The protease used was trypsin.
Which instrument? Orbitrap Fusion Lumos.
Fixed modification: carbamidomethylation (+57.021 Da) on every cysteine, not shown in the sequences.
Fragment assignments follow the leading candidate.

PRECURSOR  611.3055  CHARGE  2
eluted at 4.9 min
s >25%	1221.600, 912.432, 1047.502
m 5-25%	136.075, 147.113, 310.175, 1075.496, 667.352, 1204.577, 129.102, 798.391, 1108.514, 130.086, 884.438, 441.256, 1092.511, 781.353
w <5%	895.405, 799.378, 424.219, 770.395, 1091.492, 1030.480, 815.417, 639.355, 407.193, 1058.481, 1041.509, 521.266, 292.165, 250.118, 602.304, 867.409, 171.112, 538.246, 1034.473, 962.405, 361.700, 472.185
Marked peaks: 129.10 y1-H2O, 130.09 y1-NH3, 136.08 immonium Y, 147.11 y1, 171.11 b2, 292.17 y2-H2O, 310.18 y2, 407.19 y3-NH3, 424.22 y3, 441.26 b4, 472.19 internal PEMN, 602.30 prec-H2O 2+, 639.36 a6, 667.35 b6, 770.40 a7, 781.35 y6, 798.39 b7, 884.44 a8, 895.41 b8-NH3, 912.43 b8, 1034.47 y8-NH3, 1047.50 a9, 1075.50 b9, 1091.49 y9-NH3, 1108.51 y9, 1221.60 prec
Putative peptide: LGNRPEMNYK
Conf.: 99%
Elemental formula: C52H84N16O16S
Monoisotopic mass: 1220.5972 Da
Share of listed intensity explained: 89%
Precursor neutral mass: 1220.596 Da
Order not shown by the fragments: N3-R4, P5-E6